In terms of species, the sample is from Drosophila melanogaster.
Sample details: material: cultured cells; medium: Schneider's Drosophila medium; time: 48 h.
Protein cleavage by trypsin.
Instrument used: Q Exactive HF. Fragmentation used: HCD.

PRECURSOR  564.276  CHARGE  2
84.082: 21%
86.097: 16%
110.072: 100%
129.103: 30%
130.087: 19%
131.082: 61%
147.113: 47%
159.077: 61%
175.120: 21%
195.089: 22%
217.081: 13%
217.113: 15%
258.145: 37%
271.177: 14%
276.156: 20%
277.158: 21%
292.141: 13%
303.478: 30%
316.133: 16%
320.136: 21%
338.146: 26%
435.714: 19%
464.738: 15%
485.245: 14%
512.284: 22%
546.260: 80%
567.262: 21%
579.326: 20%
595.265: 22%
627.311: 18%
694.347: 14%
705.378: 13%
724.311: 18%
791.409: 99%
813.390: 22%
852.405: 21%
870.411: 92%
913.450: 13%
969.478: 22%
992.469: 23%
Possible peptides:
#1 SAVGWDHVEK - 0.99
PTMs: none
Molecular formula: C50H74N14O16
Calculated mass: 1126.5407 Da
Explained intensity: 53%
Cleavages seen: 7 of 9
From protein: Cortactin, isoform A (Cortactin, Q9VDF4)
Location: 136-145
Measured neutral mass: 1126.537 Da
Stretches of unproven order: S1-A2, H7-V8
Assignments: 147.113 y1, 276.156 y2, 512.284 y4, 627.311 y5, 813.390 y6, 870.411 y7, 435.714 y7^2, 969.478 y8, 485.245 y8^2, 159.077 b2, 258.145 b3, 852.405 b8, 129.103 y1-H2O, 130.087 y1-NH3, 131.082 a2, 84.082 immonium K-NH3, 110.072 immonium H